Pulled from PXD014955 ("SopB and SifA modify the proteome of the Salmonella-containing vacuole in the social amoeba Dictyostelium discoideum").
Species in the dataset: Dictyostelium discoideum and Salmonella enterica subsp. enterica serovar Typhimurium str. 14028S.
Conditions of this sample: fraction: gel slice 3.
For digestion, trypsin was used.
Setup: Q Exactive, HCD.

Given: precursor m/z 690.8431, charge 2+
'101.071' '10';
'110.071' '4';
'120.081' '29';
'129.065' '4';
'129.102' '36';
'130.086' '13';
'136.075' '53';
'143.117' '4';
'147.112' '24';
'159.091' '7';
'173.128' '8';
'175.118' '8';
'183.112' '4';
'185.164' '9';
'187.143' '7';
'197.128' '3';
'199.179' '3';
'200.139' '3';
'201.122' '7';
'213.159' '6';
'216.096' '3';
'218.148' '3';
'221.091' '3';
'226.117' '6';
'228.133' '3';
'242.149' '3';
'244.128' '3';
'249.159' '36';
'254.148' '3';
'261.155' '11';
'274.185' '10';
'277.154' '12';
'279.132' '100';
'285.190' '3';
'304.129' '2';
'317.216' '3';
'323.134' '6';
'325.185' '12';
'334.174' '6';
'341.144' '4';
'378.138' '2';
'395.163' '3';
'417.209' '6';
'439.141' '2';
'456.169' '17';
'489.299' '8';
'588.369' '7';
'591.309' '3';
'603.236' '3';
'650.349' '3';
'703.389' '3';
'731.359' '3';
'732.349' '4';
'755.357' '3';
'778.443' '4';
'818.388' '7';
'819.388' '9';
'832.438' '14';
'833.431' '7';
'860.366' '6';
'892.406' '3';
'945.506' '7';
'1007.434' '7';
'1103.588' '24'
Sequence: [Gln->pyro-Glu]-QTQDFKEFLNK [99%]
Modifications: cyclisation to pyroglutamate on the N-terminus
Molecular formula: C63H93N15O20
Calculated monoisotopic mass: 1379.6721 Da
Mass error: -0.3 ppm
Bond coverage: 8 of 10
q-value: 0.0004
Protein: Serine/threonine-protein kinase dst2 (dst2, Q55GC2)
Residues: 778-788
Observed mass: 1379.672 Da
Order taken from the database: Q1-Q3
Assigned peaks: 147.112 -> y1, 261.155 -> y2, 650.349 -> y5, 778.443 -> y6, 341.144 -> b3, 456.169 -> b4, 603.236 -> b5, 860.366 -> b7, 1007.434 -> b8, 129.102 -> y1-H2O, 130.086 -> y1-NH3, 244.128 -> y2-NH3, 323.134 -> b3-H2O, 439.141 -> b4-NH3, 101.071 -> immonium Q, 120.081 -> immonium F